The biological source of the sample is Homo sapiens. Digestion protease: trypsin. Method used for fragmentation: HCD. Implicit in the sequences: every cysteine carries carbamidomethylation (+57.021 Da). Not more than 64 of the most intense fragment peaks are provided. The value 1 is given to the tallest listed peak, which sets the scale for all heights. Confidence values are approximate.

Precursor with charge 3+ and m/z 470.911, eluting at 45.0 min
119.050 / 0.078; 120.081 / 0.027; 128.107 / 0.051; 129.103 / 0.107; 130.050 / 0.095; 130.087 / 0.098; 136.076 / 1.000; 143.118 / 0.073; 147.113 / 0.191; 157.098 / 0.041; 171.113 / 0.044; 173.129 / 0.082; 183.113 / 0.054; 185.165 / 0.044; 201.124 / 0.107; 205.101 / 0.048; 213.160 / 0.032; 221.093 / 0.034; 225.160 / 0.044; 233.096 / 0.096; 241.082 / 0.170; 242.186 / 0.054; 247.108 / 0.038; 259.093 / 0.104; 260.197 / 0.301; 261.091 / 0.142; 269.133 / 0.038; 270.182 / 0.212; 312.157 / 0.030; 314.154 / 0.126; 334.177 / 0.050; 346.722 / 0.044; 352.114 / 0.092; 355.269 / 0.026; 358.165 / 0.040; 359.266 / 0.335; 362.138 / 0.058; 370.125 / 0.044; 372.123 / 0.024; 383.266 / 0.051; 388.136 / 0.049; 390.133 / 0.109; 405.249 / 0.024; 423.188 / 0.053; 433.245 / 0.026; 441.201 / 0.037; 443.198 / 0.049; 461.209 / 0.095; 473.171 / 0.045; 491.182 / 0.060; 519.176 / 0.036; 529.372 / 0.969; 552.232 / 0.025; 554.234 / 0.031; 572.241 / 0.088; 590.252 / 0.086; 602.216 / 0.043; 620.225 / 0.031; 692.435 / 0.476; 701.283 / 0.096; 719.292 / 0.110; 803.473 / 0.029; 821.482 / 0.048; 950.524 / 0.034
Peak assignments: 147.113 = y1, 260.197 = y2, 359.266 = y3, 529.372 = y5, 692.435 = y6, 346.722 = y6(2+), 821.482 = y7, 950.524 = y8, 201.124 = b2, 461.209 = b4, 590.252 = b5, 719.292 = b6, 129.103 = y1-H2O, 130.087 = y1-NH3, 242.186 = y2-H2O, 803.473 = y7-H2O, 183.113 = b2-H2O, 314.154 = b3-H2O, 443.198 = b4-H2O, 572.241 = b5-H2O, 701.283 = b6-H2O, 173.129 = a2, 143.118 = GL-CO internal, 171.113 = GL internal, 185.165 = LV-CO internal, 205.101 = TM-CO internal, 213.160 = LV internal, 221.093 = YG internal, 233.096 = TM internal, 241.082 = EE-H2O internal, 259.093 = EE internal, 261.091 = ME internal, 270.182 = GLV internal, 334.177 = YGL internal, 362.138 = TME internal, 370.125 = EEE-H2O internal, 372.123 = MEE-H2O internal, 383.266 = GLVL internal, 388.136 = EEE internal, 390.133 = MEE internal, 433.245 = YGLV internal, 491.182 = TMEE internal, 519.176 = MEEE internal, 136.076 = Imm-Y
Top candidate: VTMEEEYGLVLK - 99%
PTMs: none | Molecular formula: C63H103N13O21S | Calculated mass: 1409.7112 Da | Intensity explained: 87% | Cleavages seen: 8 of 11 | From protein: Cerebellar degeneration-related protein 2 (CDR2, Q01850) | Species: Homo sapiens | Precursor neutral mass: 1409.711 Da | Order taken from the database: V1-T2, M3-E4, G8-L9